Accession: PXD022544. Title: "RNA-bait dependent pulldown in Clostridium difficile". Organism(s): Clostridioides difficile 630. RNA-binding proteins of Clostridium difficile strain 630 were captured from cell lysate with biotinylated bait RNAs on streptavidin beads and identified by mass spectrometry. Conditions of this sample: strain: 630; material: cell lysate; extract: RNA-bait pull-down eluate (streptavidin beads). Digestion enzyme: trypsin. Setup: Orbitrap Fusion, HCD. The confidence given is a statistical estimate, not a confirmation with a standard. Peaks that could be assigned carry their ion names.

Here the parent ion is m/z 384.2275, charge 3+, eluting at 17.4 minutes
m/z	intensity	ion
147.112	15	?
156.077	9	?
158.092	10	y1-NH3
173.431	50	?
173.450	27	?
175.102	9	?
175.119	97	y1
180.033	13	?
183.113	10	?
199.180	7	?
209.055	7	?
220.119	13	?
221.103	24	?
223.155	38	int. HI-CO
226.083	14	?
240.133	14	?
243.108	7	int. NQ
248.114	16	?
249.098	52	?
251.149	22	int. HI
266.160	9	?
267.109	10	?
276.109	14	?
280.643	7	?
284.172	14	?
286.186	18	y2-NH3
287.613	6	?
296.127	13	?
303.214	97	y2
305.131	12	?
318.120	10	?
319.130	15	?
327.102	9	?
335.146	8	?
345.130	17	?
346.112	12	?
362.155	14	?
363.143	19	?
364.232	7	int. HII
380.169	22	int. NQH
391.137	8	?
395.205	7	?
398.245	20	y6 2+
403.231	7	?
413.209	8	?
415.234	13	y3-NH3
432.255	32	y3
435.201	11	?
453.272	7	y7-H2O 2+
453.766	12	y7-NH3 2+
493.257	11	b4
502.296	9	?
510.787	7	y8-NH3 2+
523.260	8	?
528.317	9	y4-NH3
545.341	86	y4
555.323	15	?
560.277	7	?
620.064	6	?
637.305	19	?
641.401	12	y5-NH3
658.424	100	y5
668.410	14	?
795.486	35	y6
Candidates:
* LNQHIIEKR	almost certain
Precursor mass error: -1.0 ppm | Matched intensity: 53% | Bond coverage: 6 of 8 | Taxon: Clostridioides difficile | Order not shown by the fragments: L1-Q3